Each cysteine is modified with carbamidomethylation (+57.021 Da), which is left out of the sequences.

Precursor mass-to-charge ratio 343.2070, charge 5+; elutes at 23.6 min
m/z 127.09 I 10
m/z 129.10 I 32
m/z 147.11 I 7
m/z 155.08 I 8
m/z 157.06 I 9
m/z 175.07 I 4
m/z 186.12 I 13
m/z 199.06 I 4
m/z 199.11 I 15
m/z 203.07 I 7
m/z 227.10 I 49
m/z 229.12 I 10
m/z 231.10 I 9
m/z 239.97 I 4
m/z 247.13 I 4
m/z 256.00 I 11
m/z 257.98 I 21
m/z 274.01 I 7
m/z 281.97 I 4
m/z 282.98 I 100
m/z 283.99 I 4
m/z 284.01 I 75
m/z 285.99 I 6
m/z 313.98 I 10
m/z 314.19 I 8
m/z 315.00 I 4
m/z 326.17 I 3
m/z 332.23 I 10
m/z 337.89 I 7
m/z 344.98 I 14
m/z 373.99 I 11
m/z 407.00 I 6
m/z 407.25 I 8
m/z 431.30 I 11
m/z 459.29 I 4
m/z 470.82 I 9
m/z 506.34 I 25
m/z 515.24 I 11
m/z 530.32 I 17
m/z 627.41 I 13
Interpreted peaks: 129.10 is y1-H2O | 506.34 is y10^2+ | 627.41 is y6 | 431.30 is y4 | 332.23 is y3 | 470.82 is y9^2+ | 147.11 is y1 | 203.07 is b2 | 337.89 is y10^3+ | 175.07 is a2
Ranking: {"SDEKAAVAGKKPVVGKK": "fairly confident, 90%"}
Chemical formula: C75H134N22O23; Bond coverage: 7 of 16; Source protein: Large ribosomal subunit protein uL4 (RPL4, P36578); Measured neutral mass: 1710.999 Da

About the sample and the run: Species sampled: Homo sapiens. The digestion used trypsin. Fragmentation method: HCD.